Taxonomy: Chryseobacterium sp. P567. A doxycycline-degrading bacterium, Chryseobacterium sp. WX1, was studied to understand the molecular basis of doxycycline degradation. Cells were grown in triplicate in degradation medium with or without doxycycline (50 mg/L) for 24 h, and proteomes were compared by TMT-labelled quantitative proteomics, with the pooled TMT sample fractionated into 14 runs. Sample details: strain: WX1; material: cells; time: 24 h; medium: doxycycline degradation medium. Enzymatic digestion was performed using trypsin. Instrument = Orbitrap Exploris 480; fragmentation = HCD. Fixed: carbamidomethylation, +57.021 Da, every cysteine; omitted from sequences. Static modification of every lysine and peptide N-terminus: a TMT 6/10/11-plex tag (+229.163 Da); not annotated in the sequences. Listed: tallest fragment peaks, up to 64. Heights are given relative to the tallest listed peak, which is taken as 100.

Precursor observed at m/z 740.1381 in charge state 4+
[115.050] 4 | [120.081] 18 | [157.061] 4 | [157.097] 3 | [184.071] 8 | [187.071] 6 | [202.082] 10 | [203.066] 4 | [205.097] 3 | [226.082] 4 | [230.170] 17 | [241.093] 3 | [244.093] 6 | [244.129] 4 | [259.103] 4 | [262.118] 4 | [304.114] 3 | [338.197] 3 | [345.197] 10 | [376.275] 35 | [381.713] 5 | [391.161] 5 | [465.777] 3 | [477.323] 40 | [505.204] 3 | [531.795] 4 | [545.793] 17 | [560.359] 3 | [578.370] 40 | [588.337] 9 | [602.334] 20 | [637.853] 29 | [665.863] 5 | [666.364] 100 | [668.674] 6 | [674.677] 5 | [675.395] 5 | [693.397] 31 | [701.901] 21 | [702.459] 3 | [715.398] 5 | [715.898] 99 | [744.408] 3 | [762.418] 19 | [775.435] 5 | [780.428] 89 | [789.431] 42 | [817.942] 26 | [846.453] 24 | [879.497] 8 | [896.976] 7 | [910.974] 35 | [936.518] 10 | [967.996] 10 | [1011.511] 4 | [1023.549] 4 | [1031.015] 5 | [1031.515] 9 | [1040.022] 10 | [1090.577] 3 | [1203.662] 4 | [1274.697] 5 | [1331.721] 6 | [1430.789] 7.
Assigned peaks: 376.275 y1 +K | 477.323 y2 +T | 578.370 y3 +T | 693.397 y4 +D | 780.428 y5 +S | 879.497 y6 +V | 936.518 y7 +G | 1023.549 y8 +S | 345.197 b1 +D | 702.459 b2 +K | 465.777 b4^2 +PM | 1090.577 b5 +C | 545.793 b5^2 | 1203.662 b6 +I | 602.334 b6^2 | 1274.697 b7 +A | 637.853 b7^2 | 1331.721 b8 +G | 666.364 b8^2 | 1430.789 b9 +V | 715.898 b9^2 | 789.431 b10^2 +F | 817.942 b11^2 +G | 846.453 b12^2 +G | 910.974 b13^2 +E | 967.996 b14^2 +N | 1011.511 b15^2 +S | 1040.022 b16^2 +G | 560.359 y3-H2O | 338.197 y4-H2O^2 | 762.418 y5-H2O | 381.713 y5-H2O^2 | 1031.015 b16-H2O^2 | 1031.515 b16-NH3^2 | 115.050 GG internal | 157.097 GV internal | 184.071 NS-H2O internal | 187.071 GE internal | 202.082 NS internal | 203.066 SD internal | 205.097 FG internal | 226.082 EN-H2O internal | 241.093 NSG-H2O internal | 244.093 EN internal | 244.129 SGV internal | 259.103 NSG internal | 262.118 FGG internal | 304.114 SDT internal | 391.161 FGGE internal | 120.081 imm(F) | 230.170 cleaved tag
Peptide candidates: {"DKPMCIAGVFGGENSGVSDTTK": "99%"}
Calculated mass: 2956.5243 Da
Explained intensity: 91%
Cleavages seen: 20 of 21
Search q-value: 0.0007
Order not fixed by the main ion series: P3-M4